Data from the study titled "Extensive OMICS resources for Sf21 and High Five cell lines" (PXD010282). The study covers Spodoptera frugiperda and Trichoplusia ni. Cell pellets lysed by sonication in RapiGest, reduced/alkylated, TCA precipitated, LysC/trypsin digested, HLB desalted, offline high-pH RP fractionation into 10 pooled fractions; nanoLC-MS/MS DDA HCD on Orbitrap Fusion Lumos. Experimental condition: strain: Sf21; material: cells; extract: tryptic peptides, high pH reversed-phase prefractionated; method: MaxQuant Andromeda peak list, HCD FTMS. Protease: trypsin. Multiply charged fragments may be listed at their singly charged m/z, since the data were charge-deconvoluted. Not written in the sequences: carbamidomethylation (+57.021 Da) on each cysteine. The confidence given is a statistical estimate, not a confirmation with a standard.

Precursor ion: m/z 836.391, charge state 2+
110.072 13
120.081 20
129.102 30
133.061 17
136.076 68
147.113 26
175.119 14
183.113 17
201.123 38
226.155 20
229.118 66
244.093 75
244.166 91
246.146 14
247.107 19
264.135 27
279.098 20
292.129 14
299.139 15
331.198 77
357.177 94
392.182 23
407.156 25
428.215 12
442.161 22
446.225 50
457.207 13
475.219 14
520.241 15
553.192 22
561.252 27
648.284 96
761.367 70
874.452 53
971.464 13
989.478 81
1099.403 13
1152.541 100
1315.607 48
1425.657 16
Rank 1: IDQYYDLLSDDSPK
Reliability: 99%
PTMs: none
Formula: C74H110N16O28
Theoretical neutral mass: 1670.7675 Da
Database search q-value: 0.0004
Measured neutral mass: 1670.767 Da
Stretches of unproven order: I1-D2
Marked peaks: 147.11 [y1]; 244.17 [y2]; 331.20 [y3]; 446.23 [y4]; 561.25 [y5]; 648.28 [y6]; 761.37 [y7]; 874.45 [y8]; 989.48 [y9]; 1152.54 [y10]; 1315.61 [y11]; 229.12 [b2]; 357.18 [b3]; 520.24 [b4]; 129.10 [y1-H2O]; 226.16 [y2-H2O]; 428.22 [y4-H2O]; 971.46 [y9-H2O]; 1425.66 [y12-H2O]; 201.12 [a2]; 244.09 [internal DQ]; 264.14 [internal QY-CO]; 279.10 [internal YD]; 292.13 [internal QY]; 392.18 [internal YDL]; 407.16 [internal DQY]; 442.16 [internal YYD]; 136.08 [immonium Y]